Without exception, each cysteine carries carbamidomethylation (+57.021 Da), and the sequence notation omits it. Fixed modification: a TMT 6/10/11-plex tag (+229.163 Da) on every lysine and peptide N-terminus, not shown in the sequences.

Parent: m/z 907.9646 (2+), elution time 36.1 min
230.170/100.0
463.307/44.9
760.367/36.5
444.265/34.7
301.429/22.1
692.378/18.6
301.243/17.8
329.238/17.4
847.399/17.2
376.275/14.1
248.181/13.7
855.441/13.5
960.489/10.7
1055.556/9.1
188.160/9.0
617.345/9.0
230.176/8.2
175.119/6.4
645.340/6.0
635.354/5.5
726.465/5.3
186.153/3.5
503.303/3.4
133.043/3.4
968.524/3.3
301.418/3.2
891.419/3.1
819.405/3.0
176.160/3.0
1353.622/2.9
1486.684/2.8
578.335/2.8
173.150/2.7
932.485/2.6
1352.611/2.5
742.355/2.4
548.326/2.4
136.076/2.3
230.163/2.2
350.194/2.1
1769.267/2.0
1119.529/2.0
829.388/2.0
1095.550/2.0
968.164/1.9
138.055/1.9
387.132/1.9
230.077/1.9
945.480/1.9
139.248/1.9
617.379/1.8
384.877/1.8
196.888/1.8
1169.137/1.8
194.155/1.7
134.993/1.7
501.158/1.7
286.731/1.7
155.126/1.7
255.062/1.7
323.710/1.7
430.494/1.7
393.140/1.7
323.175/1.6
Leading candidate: VDSNDSLYGGDSK - very strong
Mods: only the fixed ones | Chemical formula: C71[13C]8H125N17[15N]2O29 | Matched intensity: 75% | Bonds covered: 11 of 12 | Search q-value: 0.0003 | Species: Mus musculus | Neutral mass: 1813.915 Da | Order not shown by the fragments: S3-N4
Ion assignments:
ion	m/z
imm Y	136.08
internal-ND	230.08
intact tag	230.17
a1	301.24
b1	329.24
y1	376.28
internal-YGGD	393.14
b2	444.27
y2	463.31
a3	503.30
y3	578.34
y4-H2O	617.35
y4	635.35
b4	645.34
y5	692.38
b5-H2O	742.36
b5	760.37
a6	819.41
b6-H2O	829.39
b6	847.40
y6	855.44
a7	932.49
b7	960.49
y7	968.52
y8	1055.56
b11	1352.61
b11 iso1	1353.62
y12	1486.68

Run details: The sample was prepared from Mus musculus. Hippocampus extracted with RIPA; insoluble pellet in 8 M urea/2% SDS, in-gel digestion, TMT labeling, basic pH RP-HPLC into 80 fractions, 2.5 h C18 nanoLC gradient, Q Exactive HF data-dependent MS/MS. Experimental condition: run type: fraction series; material: hippocampus; time: 12 months of age; extract: RIPA-insoluble fraction (8 M urea, 2% SDS); tmt mix: wild type and N40K transgenic; fraction: 29. The proteins had been digested by trypsin. Mass spectrometer: Q Exactive HF. Fragmentation method: HCD.